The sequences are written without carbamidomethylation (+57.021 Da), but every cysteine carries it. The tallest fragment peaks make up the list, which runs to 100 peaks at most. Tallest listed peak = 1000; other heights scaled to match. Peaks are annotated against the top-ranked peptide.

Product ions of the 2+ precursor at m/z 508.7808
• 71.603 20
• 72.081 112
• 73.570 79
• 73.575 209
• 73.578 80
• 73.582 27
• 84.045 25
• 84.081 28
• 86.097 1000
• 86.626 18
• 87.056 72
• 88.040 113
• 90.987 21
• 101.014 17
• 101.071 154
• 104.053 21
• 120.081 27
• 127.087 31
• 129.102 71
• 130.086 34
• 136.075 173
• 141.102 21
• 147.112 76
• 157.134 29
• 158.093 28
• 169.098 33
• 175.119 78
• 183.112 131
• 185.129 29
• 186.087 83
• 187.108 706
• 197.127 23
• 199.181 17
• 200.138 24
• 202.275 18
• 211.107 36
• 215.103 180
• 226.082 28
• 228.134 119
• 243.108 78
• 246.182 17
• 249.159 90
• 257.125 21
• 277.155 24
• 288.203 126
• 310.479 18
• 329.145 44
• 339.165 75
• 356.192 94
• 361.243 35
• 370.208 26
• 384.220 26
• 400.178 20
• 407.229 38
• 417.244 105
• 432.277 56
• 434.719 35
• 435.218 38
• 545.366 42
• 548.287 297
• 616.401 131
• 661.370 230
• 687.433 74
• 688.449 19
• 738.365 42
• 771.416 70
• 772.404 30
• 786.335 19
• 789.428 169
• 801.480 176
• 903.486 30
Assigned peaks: y1 = 175.119, y2 = 288.203, y3 = 417.244, y4 = 548.287, y5 = 661.370, y6 = 789.428, b2 = 228.134, b3 = 356.192, y1-NH3 = 158.093, y6-H2O = 771.416, y6-NH3 = 772.404, b2-NH3 = 211.107, b3-NH3 = 339.165, a2 = 200.138, internal NQ = 243.108, immonium E-H2O = 84.045, immonium L/I = 86.097, immonium N = 87.056, immonium Q = 101.071, immonium M = 104.053
Proposed peptides:
1) LNQLMELR - firm, 99%
Modified residues: none; Calculated monoisotopic mass: 1015.5485 Da; Precursor mass error: -1.4 ppm; Explained intensity: 45%; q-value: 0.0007; Residues the ladder does not order: L1-N2

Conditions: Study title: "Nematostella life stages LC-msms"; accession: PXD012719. This sample is of Nematostella vectensis origin. The protein sample was treated with trypsin for digestion. What were the spectra measured on? Q Exactive. Processing: isotope clusters collapsed and converted to charge 1; other peaks left as measured.